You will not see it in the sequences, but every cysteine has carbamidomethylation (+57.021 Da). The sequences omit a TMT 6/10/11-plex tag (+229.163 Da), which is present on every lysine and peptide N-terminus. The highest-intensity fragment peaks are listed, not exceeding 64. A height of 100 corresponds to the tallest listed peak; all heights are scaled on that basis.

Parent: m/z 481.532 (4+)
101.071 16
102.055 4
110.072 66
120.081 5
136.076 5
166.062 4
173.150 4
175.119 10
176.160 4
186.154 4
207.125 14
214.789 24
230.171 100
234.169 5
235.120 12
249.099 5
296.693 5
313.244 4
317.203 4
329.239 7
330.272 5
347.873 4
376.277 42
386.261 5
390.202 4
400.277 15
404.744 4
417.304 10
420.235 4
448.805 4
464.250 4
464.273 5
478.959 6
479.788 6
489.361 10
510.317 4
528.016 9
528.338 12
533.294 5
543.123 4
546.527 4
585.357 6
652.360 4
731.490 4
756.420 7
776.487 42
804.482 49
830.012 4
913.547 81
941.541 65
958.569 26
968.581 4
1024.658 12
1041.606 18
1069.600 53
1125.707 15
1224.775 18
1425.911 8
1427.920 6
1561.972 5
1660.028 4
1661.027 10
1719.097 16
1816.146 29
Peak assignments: 230.17 tag ion, 110.07 imm H, 376.28 y1, 101.07 imm Q, 400.28 b2, 528.34 b3, 489.36 y2, 329.24 b1, 102.06 imm E, 731.49 y4
Leading candidate: VAQAQAQHELEIK
Estimated confidence: 0.99
Elemental formula: C79[13C]8H145N21[15N]2O25
Monoisotopic mass: 1922.0991 Da
Cleavages seen: 6 of 12
Protein's organism: Homo sapiens
Residues the ladder does not order: A4-E9, L10-E11

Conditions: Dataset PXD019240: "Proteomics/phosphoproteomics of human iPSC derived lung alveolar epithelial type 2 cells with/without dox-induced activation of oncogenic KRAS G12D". Sample species: Homo sapiens. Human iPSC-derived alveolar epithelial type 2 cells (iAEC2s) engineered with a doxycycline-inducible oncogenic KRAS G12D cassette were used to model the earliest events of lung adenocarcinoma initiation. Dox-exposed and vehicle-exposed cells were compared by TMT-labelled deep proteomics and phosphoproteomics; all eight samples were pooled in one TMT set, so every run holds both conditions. Recorded for this sample: strain: iPSC line with NKX2-1 GFP and SFTPC tdTomato reporters; material: iPSC-derived alveolar epithelial type 2 cells; genotype: doxycycline-inducible KRAS G12D in AAVS1; extract: whole proteome; tmt mix: doxycycline vs vehicle. Enzyme used for proteolysis: trypsin. Spectra were acquired on Q Exactive HF-X. The software merged each recognised isotope cluster into one peak at charge 1.